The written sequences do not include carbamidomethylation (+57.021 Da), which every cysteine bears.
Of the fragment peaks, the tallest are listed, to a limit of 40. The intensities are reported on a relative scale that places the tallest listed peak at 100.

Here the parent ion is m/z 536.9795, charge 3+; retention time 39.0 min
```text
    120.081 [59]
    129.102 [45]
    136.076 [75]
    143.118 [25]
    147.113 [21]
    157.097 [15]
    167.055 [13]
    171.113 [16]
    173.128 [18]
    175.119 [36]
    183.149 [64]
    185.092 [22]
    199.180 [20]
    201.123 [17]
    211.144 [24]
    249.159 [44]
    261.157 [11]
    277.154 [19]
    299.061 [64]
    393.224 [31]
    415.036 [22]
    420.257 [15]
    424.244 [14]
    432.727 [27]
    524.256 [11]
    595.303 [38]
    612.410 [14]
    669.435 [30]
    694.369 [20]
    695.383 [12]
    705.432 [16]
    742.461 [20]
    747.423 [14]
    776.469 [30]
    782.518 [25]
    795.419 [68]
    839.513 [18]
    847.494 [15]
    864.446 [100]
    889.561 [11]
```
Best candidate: AVENVNSIIGPALIAK (0.90)
PTMs: none | Error: -5.0 ppm | Matched intensity: 17% | Bond coverage: 5 of 15 | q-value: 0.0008 | Protein: Enolase (PMEA_00028253, A0AAU9XQJ5) | Neutral mass: 1607.917 Da | Order not fixed by the main ion series: A1-V2, E3-I8, P11-A15
Annotation:
mz,ion
147.113,y1
612.410,y6
669.435,y7
782.518,y8
171.113,b2
129.102,y1-H2O
201.123,y2-NH3
143.118,a2

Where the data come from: Taxon: Pocillopora acuta. Pools of 10 larvae extracted with TFA and neutralised with Tris, reduced (TCEP), alkylated (chloroacetamide), trypsin-digested and C18-desalted. NanoLC on CSH C18 with a 45 min gradient, Q Exactive HF, positive ESI, Top20 DDA. Recorded for this sample: material: whole larvae (pool of 10); time: stage 4 settler. Peptides were generated by digestion with trypsin. MS/MS on Q Exactive HF, fragmentation by HCD.